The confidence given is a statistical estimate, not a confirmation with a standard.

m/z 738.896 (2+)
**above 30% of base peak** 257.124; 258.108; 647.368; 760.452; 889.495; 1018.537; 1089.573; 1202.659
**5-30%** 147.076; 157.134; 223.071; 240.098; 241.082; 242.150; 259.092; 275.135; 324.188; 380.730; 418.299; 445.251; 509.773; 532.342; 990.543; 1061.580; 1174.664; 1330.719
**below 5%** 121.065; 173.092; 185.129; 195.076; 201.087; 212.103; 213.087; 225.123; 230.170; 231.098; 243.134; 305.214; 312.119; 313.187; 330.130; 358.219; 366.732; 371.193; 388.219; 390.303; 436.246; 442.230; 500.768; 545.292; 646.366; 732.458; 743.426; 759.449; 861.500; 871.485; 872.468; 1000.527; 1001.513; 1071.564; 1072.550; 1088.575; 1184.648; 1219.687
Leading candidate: (tmtpro)-LNDLEEALQQ [confident, 99%]
Modified residues: a TMTpro tag on the N-terminus; Calculated mass: 1475.7792 Da; Explained intensity: 86%; Bonds covered: 9 of 9; Protein match: Keratin, type II cytoskeletal 2 epidermal (KRT2, P35908); Protein positions: 442-451; Observed mass: 1475.777 Da
Fragment annotation:
| m/z | ion |
|---|---|
| 147.076 | y1 |
| 275.135 | y2 |
| 388.219 | y3 |
| 418.299 | b1 |
| 532.342 | b2 |
| 647.368 | b3 |
| 760.452 | b4 |
| 889.495 | b5 |
| 1018.537 | b6 |
| 1089.573 | b7 |
| 1202.659 | b8 |
| 1330.719 | b9 |
| 257.124 | y2-H2O |
| 258.108 | y2-NH3 |
| 371.193 | y3-NH3 |
| 442.230 | y4-NH3 |
| 743.426 | b4-NH3 |
| 871.485 | b5-H2O |
| 872.468 | b5-NH3 |
| 1000.527 | b6-H2O |
| 1001.513 | b6-NH3 |
| 1071.564 | b7-H2O |
| 1072.550 | b7-NH3 |
| 1184.648 | b8-H2O |
| 390.303 | a1 |
| 732.458 | a4 |
| 861.500 | a5 |
| 990.543 | a6 |
| 1061.580 | a7 |
| 1174.664 | a8 |
| 157.134 | internal AL-CO |
| 173.092 | internal EA-CO |
| 185.129 | internal AL |
| 201.087 | internal EA |
| 225.123 | internal LE-H2O |
| 231.098 | internal EE-CO |
| 241.082 | internal EE-H2O |
| 242.150 | internal LQ |
| 243.134 | internal LE |
| 259.092 | internal EE |
| 312.119 | internal EEA-H2O |
| 313.187 | internal ALQ |
| 330.130 | internal EEA |
| 305.214 | intact tag |

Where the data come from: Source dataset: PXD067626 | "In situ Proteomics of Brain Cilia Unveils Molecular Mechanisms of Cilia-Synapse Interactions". The sample analysed here came from Mus musculus. Protease used: trypsin. Peptide fragmentation: HCD.